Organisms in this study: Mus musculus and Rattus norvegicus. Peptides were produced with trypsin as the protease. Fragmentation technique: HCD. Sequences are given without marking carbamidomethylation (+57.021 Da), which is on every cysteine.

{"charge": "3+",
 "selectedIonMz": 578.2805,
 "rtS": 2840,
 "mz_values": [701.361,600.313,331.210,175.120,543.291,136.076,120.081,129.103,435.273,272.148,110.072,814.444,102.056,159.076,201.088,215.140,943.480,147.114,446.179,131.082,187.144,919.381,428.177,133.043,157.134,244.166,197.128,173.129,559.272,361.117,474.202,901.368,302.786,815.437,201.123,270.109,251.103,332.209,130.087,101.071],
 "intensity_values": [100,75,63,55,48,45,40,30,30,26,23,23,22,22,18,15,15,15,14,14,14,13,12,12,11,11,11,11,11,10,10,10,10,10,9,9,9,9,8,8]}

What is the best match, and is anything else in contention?
TGSAELCAEITGPDGVR (firm)

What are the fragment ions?
- 102.056: immonium E
- 131.082: a2
- 133.043: immonium C(cam)
- 159.076: b2
- 175.120: y1
- 187.144: internal-IT-CO
- 197.128: internal-IT-H2O
- 201.088: internal-AE
- 215.140: internal-IT
- 270.109: internal-GPD
- 272.148: y5++
- 331.210: y3
- 361.117: internal-CAE
- 428.177: b5-H2O
- 474.202: internal-AELC
- 543.291: y5
- 559.272: b6
- 600.313: y6
- 701.361: y7
- 814.444: y8
- 901.368: b9-H2O
- 919.381: b9
- 943.480: y9

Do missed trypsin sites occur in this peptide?
None were missed.

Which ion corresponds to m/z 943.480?
m/z 943.480 corresponds to y9, i.e. the last 9 residues (EITGPDGVR), charge 1+.

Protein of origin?
Tripartite motif-containing protein 3 (Trim3, Q9R1R2, Mus musculus), residues 357 to 373; it is shared, with other genes numbering 1.